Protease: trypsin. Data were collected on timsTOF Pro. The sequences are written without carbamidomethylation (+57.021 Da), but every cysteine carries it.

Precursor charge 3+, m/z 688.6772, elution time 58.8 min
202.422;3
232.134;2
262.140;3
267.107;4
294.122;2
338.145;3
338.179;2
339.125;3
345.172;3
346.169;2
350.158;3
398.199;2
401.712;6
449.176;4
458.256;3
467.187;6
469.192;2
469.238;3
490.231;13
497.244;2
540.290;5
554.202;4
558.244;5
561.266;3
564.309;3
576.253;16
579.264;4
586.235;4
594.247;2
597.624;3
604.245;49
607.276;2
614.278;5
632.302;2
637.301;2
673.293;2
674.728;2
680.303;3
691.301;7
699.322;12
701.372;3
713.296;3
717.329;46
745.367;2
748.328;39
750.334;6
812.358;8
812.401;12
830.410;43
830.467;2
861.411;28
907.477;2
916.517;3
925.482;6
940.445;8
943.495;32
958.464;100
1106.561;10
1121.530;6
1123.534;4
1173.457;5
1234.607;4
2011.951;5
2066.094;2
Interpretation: EHAEHILLYPLGNSPMDK [confident]
Bond coverage: 13 of 17 | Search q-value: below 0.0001 | Precursor neutral mass: 2063.010 Da | Order not shown by the fragments: E1-H2, N13-S14, P15-M16, D17-K18
What each peak is: 262.140 is y2; 490.231 is y4; 691.301 is y6; 748.328 is y7; 861.411 is y8; 958.464 is y9; 1121.530 is y10; 561.266 is y10++; 1234.607 is y11; 267.107 is b2; 338.145 is b3; 467.187 is b4; 604.245 is b5; 717.329 is b6; 830.410 is b7; 943.495 is b8; 1106.561 is b9; 673.293 is y6-H2O; 940.445 is y9-H2O; 449.176 is b4-H2O; 586.235 is b5-H2O; 699.322 is b6-H2O; 812.401 is b7-H2O; 925.482 is b8-H2O; 576.253 is a5; 469.238 is internal PLGNS